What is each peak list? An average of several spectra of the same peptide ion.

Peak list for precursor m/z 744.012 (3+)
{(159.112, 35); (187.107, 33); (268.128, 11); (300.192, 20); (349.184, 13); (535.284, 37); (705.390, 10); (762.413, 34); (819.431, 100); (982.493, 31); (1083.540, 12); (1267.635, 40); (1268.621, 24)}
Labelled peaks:
y3+ +SSR	349.184
y5+ +SV	535.284
y7+ +GL	705.390
y8+ +G	762.413
y9+ +G	819.431
y10+ +Y	982.493
y11+ +T	1083.540
y13+ +PS	1267.635
b2+ +SV	187.107
b3+ +L	300.192
a2+	159.112
y13+ 13C	1268.621
Putative IDs:
1. SVLAGGSC(+57.02)C(+57.02)APSTYGGGLSVSSR | 0.90
Chemical formula: C90H148N28O34S2 | Calculated mass: 2229.0154 Da | Share of listed intensity explained: 97%

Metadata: Origin (species): Homo sapiens. Ions fragmented via HCD.